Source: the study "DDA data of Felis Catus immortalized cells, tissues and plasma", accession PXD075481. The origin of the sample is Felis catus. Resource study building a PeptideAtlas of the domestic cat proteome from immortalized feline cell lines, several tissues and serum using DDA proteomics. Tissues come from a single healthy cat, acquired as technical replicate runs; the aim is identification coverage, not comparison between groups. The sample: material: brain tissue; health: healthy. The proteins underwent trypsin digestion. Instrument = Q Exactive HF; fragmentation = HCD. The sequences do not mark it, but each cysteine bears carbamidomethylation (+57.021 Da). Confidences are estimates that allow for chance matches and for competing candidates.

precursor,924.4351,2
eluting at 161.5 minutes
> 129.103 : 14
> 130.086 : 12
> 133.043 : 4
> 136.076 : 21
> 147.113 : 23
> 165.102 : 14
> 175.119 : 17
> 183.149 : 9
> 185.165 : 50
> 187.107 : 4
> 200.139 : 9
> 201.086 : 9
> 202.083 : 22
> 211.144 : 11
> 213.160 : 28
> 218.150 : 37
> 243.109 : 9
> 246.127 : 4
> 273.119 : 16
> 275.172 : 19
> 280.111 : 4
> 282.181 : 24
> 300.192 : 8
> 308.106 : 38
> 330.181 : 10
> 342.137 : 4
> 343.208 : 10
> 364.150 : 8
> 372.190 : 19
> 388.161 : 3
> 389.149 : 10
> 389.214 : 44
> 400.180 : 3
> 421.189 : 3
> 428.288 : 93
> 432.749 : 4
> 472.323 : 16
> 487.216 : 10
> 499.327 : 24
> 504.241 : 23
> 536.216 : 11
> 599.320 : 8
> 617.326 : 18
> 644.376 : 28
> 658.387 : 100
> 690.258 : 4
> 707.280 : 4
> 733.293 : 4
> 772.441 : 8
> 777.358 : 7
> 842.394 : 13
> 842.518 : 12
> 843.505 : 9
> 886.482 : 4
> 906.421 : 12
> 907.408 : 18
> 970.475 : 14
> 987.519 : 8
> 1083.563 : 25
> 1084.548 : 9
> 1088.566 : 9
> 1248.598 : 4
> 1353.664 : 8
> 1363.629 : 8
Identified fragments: imm Y (136.076), y1 (175.119), b2 (201.086), y3 (343.208), b3 (364.150), y6 (599.320), y10 (970.475), y11 (1083.563), y14 (1353.664)
Plausible peptides:
* EAYMGNVLQGGEGQAPAR | 90%
Chemical formula: C77H122N24O27S; Calculated monoisotopic mass: 1846.8632 Da; Protein: Acetyl-CoA acetyltransferase, mitochondrial (ACAT1, A0ABI7XE45); Organism: Felis catus; Stretches of unproven order: E1-A2, G5-V7, Q9-E12, G13-A15, P16-A17